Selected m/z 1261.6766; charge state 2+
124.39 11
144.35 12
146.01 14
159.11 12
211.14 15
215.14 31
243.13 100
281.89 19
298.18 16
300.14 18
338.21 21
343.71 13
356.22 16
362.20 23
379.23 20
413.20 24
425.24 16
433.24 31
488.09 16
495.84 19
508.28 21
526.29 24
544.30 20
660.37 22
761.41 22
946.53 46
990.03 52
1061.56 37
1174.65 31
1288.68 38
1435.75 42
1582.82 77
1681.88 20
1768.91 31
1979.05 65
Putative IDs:
1) ELISTPISVFFNIDK[Carbamidomethyl]TNIASQK, 0.90
PTMs: carbamidomethylation on K15
Calculated monoisotopic mass: 2521.3428 Da
Precursor error: -1.6 ppm
Backbone bonds with an ion: 15 of 21
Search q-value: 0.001
Measured neutral mass: 2521.339 Da
Stretches of unproven order: E1-L2, S4-T5, P6-I7, N17-I18, S20-K22
Matched peaks:
m/z 243.13: b2
m/z 1582.82: y13
m/z 1979.05: y17
m/z 990.03: y17(2+)
m/z 946.53: y8
m/z 1435.75: y12
m/z 1288.68: y11
m/z 1061.56: y9
m/z 433.24: y4
m/z 215.14: a2
m/z 1174.65: y10
m/z 1768.91: y15
m/z 526.29: b5-H2O
m/z 362.20: y3
m/z 660.37: y6
m/z 761.41: y7
m/z 338.21: b3-H2O
m/z 1681.88: y14
m/z 544.30: b5
m/z 356.22: b3
m/z 298.18: PIS internal
m/z 425.24: b4-H2O
m/z 211.14: PI internal

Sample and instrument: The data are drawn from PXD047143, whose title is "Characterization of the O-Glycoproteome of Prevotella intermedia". Source species: Prevotella intermedia ATCC 25611 = DSM 20706. Conditions of this sample: strain: ATCC 25611. Cleavage enzyme: trypsin. The mass spectrometer was Orbitrap Fusion Lumos.